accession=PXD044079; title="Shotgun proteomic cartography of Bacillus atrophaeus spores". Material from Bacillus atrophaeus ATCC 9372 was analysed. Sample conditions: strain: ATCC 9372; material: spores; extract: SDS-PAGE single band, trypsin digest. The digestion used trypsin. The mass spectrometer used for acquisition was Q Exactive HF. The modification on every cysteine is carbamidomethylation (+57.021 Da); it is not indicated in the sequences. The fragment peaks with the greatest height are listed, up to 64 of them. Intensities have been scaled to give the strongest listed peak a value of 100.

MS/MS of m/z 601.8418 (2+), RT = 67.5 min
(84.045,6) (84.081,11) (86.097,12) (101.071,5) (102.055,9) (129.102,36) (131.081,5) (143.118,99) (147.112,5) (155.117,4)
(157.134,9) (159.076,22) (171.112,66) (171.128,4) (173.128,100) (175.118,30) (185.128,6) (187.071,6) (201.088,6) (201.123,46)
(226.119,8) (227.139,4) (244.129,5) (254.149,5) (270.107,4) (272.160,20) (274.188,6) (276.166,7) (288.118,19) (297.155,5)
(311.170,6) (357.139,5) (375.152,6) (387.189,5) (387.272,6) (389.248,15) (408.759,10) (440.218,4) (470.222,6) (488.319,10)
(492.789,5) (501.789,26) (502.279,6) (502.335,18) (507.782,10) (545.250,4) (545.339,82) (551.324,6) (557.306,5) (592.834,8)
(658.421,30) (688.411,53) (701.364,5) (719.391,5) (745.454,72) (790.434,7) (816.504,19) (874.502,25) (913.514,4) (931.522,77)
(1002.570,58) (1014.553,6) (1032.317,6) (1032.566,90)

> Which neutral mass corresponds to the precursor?
The neutral mass is 1201.669 Da, from (m/z − 1.00728) × 2.

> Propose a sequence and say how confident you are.
AVTGESIGTIVR - 0.99

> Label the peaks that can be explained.
84.045 imm E-18, 86.097 imm L/I, 102.055 imm E, 131.081 TG-28 internal, 143.118 a2, 159.076 TG internal, 171.112 b2, 173.128 VT-28 internal, 175.118 y1, 187.071 GE internal, 201.123 VT internal, 254.149 b3-18, 270.107 TGE-18 internal, 272.160 b3, 274.188 y2, 288.118 TGE internal, 311.170 b4-18, 375.152 TGES internal, 387.189 VTGE internal, 387.272 y3, 440.218 b5-18, 488.319 y4, 507.782 y10-18^2+, 545.250 b6, 545.339 y5, 557.306 y11-18^2+, 592.834 parent-18^2+, 658.421 y6, 745.454 y7, 874.502 y8, 913.514 y9-18, 931.522 y9, 1014.553 y10-18, 1032.566 y10

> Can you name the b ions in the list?
b2, b3 and b6.

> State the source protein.
Uridylate kinase (pyrH, A0ABM5LWD0), residues 227 to 238.